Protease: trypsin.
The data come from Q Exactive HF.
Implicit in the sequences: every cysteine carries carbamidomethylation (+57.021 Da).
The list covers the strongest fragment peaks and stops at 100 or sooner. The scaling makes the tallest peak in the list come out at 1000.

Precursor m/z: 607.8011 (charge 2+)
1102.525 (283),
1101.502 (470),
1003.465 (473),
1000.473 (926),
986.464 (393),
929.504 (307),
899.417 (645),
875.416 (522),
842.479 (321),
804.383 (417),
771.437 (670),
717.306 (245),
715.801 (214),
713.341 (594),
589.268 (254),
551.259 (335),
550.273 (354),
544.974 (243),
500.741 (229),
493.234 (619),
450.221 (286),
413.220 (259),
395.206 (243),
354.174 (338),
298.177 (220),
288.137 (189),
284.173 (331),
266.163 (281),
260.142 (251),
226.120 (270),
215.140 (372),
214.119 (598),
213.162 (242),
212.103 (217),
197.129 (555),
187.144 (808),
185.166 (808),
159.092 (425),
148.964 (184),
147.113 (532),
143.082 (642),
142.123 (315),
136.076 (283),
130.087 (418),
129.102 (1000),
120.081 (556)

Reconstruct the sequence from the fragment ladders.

The precursor ion (m/z 607.8011, charge 2+) has a neutral mass of 1213.588 Da.

y ladder, starting at 19.018 for water plus a proton, read from the C-terminus:
y1 147.113: +128.095 = K
y2 284.173: +137.060 = H
y3 413.220: +129.047 = E
y4 550.273: +137.053 = H
y5 713.341: +163.068 = Y
y6 899.417: +186.076 = W
y7 1000.473: +101.056 = T
y8 1101.502: +101.029 = T
Intact peptide (MH+) less the final y ion: 113.09 = L/I

Sequence matched: ITTWYHEHK (theoretical mass 1213.588 Da). Note that the steps do not separate L from I.

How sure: 99%
Assignments: y1-H2O = 129.102, y7 = 1000.473, a2 = 187.144, y6 = 899.417, y5 = 713.341, b2-H2O = 197.129, y1 = 147.113, y8 = 1101.502, immonium W = 159.092, y1-NH3 = 130.087, b2 = 215.140, y4 = 550.273, y8++ = 551.259, y2 = 284.173, immonium Y = 136.076, y2-H2O = 266.163, y3 = 413.220, int(TW-CO) = 260.142, y3-H2O = 395.206, y7++ = 500.741, b3-H2O = 298.177, int(TW) = 288.137